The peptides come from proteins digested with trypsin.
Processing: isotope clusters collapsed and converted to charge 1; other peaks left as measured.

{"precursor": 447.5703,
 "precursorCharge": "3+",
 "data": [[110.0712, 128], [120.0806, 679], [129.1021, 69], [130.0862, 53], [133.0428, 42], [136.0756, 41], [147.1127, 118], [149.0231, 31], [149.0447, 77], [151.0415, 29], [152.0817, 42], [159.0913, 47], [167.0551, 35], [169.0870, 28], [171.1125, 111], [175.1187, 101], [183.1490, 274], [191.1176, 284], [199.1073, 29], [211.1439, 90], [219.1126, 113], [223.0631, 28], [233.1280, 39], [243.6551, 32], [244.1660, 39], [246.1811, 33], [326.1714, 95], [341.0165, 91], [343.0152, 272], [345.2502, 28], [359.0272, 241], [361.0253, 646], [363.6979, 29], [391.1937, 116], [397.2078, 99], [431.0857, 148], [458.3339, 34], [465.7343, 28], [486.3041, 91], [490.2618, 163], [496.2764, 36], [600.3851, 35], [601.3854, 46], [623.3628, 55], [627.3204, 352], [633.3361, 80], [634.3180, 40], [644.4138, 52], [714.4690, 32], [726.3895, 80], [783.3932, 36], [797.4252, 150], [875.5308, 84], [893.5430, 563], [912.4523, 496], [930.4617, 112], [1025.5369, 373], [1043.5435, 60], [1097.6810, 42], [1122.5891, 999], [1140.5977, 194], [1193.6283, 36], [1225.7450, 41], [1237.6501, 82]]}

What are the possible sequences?
FAPLDAVHVSER [99%]

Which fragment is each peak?
immonium H = 110.0712, immonium F = 120.0806, AV internal = 171.1125, y1 = 175.1187, PL-CO internal = 183.1490, a2 = 191.1176, PL internal = 211.1439, b2 = 219.1126, PLD internal = 326.1714, y6^2+ = 363.6979, y3 = 391.1937, APLD internal = 397.2078, y4 = 490.2618, PLDAV internal = 496.2764, y5 = 627.3204, PLDAVH internal = 633.3361, y6 = 726.3895, y7 = 797.4252, y8 = 912.4523, y9 = 1025.5369, y10 = 1122.5891, y11 = 1193.6283

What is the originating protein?
Replication factor C subunit 3 (LOC104246944, A0A1U7YAL0, Nicotiana sylvestris), residues 193 to 204 (shared; other genes: 1).

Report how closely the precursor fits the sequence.
With a calculated m/z of 447.5701, the error comes to +0.5 ppm.